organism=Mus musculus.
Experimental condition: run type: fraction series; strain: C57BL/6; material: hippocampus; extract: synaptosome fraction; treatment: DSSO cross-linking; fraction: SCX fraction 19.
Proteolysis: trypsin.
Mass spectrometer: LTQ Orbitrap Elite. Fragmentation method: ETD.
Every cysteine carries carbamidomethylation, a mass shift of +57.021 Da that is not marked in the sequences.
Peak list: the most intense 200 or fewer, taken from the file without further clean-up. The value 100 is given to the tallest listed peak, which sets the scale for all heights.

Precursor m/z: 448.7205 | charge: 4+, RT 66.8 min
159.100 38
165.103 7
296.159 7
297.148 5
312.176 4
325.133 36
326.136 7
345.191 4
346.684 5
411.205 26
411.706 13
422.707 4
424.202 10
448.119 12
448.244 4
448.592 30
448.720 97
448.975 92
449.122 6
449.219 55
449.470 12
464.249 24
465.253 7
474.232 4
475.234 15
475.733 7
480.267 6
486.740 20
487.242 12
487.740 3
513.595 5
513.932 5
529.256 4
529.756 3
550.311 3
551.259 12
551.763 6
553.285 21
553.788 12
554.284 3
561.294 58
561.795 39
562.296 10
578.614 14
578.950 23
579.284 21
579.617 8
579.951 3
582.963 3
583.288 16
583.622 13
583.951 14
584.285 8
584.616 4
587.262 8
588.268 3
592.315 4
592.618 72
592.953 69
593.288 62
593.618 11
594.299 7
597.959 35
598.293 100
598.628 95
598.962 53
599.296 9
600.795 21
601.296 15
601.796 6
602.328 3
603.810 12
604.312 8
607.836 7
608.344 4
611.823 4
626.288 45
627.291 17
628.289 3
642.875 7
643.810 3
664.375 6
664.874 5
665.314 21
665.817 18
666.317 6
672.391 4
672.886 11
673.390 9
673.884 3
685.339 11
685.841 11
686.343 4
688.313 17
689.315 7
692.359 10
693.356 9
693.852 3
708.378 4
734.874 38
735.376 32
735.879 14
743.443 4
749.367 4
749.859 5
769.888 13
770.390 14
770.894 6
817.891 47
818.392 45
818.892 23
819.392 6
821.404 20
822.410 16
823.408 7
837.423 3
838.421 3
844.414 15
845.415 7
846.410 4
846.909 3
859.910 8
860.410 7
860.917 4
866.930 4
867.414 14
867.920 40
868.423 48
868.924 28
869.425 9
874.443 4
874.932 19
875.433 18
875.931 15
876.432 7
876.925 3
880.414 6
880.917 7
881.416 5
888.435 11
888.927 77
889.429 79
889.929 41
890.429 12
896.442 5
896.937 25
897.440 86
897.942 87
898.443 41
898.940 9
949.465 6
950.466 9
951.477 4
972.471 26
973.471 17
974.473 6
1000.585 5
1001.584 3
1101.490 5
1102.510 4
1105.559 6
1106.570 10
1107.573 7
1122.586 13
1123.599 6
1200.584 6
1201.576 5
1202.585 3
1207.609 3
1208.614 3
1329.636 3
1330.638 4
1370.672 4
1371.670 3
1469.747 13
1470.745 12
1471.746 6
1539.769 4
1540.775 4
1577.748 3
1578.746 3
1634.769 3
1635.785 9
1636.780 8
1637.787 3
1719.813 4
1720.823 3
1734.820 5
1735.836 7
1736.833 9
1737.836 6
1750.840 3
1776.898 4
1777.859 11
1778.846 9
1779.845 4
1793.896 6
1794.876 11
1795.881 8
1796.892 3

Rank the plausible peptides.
{"FCVYTRQEVEAPHR": "99%"}

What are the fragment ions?
159.100: z1
165.103: c1
296.159: z2
297.148: z5++
312.176: y2
325.133: c2
326.136: c2 13C
346.684: z6++
411.205: z7++
411.706: z7++ 13C
422.707: c6++
424.202: c3
448.720: precursor++++
448.975: precursor++++ 13C
464.249: z4
465.253: z4 13C
475.234: z8++
475.733: z8++ 13C
480.267: y4
486.740: c7++
487.242: c7++ 13C
487.740: c7++ 13C2
551.259: c8++
551.763: c8++ 13C
553.285: z9++
553.788: z9++ 13C
594.299: z5+H
597.959: precursor+++
600.795: c9++
601.296: c9++ 13C
601.796: c9++ 13C2
603.810: z10++
604.312: z10++ 13C
665.314: c10++
665.817: c10++ 13C
666.317: c10++ 13C2
685.339: z11++
685.841: z11++ 13C
686.343: z11++ 13C2
688.313: c5
689.315: c5 13C
692.359: z6
693.356: z6 13C
708.378: y6
734.874: z12++
735.376: z12++ 13C
735.879: z12++ 13C2
749.367: c12++
817.891: c13++
818.392: c13++ 13C
818.892: c13++ 13C2
819.392: c13++ 13C3
821.404: z7
822.410: z7+H
823.408: z7+H 13C
837.423: y7
838.421: y7 13C
844.414: c6
845.415: c6 13C
949.465: z8
950.466: z8+H
951.477: z8+H 13C
972.471: c7
973.471: c7 13C
974.473: c7 13C2
1105.559: z9
1106.570: z9+H
1107.573: z9+H 13C
1200.584: c9
1329.636: c10
1330.638: c10 13C
1469.747: z12+H
1470.745: z12+H 13C
1471.746: z12+H 13C2
1634.769: c13